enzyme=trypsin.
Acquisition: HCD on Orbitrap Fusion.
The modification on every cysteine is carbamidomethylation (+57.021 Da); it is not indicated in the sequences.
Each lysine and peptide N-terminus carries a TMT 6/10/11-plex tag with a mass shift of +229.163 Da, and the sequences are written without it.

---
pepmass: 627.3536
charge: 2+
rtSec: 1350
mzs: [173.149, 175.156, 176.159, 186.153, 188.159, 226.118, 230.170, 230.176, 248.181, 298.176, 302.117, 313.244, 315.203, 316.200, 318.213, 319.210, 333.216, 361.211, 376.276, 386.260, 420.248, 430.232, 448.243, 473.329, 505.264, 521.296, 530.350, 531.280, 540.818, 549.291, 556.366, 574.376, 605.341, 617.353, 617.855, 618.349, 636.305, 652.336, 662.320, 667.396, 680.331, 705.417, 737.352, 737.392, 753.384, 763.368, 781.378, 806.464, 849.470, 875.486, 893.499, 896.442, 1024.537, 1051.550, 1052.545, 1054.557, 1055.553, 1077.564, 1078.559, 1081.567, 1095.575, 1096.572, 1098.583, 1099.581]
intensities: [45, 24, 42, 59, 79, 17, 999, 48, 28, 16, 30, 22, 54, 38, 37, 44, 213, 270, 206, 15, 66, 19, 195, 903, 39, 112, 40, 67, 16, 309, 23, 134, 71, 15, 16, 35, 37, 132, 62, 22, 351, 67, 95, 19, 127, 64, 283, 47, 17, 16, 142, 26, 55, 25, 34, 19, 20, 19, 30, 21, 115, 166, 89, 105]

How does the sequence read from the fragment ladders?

Neutral precursor mass: 1252.693 Da, from m/z 627.3536 at charge 2+.

y ions read from the C-terminal end; the starting point is water plus a proton (19.018):
y1 376.276: +357.258 = K(+229.16)
y2 473.329: +97.053 = P
y3 574.376: +101.047 = T
y4 705.417: +131.041 = M
y5 806.464: +101.047 = T
y6 893.499: +87.035 = S
From: last y ion; to: whole peptide (MH+); difference: 360.20 = M with the terminal +229.16

b series, reading in from the N-terminus, initial value a proton (1.007):
b1 361.211: +360.204 = M with the terminal +229.16
b2 448.243: +87.032 = S
b3 549.291: +101.048 = T
b4 680.331: +131.040 = M
b5 781.378: +101.047 = T
From the last b ion to the whole peptide (MH+, less water): 454.31 = tentatively K(+229.16) + P, order unknown

MSTMTPK, calculated mass 1252.693 Da, is the peptide that was matched.

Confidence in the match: 99%
Interpreted peaks: {"376.276": "y1", "473.329": "y2", "574.376": "y3", "705.417": "y4", "806.464": "y5", "893.499": "y6", "361.211": "b1", "448.243": "b2", "549.291": "b3", "680.331": "b4", "781.378": "b5", "556.366": "y3-H2O", "875.486": "y6-H2O", "430.232": "b2-H2O", "531.280": "b3-H2O", "662.320": "b4-H2O", "763.368": "b5-H2O", "333.216": "a1", "420.248": "a2", "521.296": "a3", "652.336": "a4", "753.384": "a5", "618.349": "precursor-H2O²⁺", "230.170": "intact tag"}